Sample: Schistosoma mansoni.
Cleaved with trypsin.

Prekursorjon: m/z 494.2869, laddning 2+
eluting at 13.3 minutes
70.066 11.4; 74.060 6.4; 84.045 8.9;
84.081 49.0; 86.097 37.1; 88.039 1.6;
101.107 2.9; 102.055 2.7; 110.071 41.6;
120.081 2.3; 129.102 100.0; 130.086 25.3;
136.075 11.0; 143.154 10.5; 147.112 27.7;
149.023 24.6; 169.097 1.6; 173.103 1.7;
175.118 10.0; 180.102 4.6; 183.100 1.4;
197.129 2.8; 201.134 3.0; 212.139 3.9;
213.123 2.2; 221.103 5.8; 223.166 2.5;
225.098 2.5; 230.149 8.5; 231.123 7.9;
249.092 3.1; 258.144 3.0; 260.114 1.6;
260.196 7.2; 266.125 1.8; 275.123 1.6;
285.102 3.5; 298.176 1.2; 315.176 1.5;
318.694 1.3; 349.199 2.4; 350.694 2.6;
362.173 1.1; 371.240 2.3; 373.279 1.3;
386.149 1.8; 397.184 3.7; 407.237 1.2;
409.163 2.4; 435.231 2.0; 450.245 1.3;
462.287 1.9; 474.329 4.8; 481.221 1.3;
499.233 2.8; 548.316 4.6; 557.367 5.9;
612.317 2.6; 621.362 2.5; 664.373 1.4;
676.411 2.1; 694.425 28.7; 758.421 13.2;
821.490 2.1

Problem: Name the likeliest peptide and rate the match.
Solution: TKHM(+15.99)TLLK
ID confidence: near certain

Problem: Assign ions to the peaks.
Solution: y1-H2O = 129.102, imm. K-NH3 = 84.081, imm. H = 110.071, imm. L/I = 86.097, y6-CH4SO = 694.425, y1 = 147.112, y1-NH3 = 130.086, y6 = 758.421, b2 = 230.149, y2 = 260.196, a1 = 74.060, y5-CH4SO = 557.367, y4 = 474.329, b2-H2O = 212.139, imm. K = 101.107, internal HM(+15.99)TL = 499.233, y5 = 621.362, b3-H2O = 349.199, b2-NH3 = 213.123, precursor-CH4SO(2+) = 462.287, internal HM(+15.99)T = 386.149, b6-CH4SO = 664.373, y3 = 373.279, b4-CH4SO = 450.245, internal M(+15.99)TL = 362.173

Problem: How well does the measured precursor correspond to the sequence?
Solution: Compared with the calculated m/z (494.2864), the error amounts to +1.0 ppm.

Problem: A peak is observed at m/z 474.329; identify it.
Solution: Ion y4 is the peak at m/z 474.329: the last 4 residues (TLLK), charge 1+.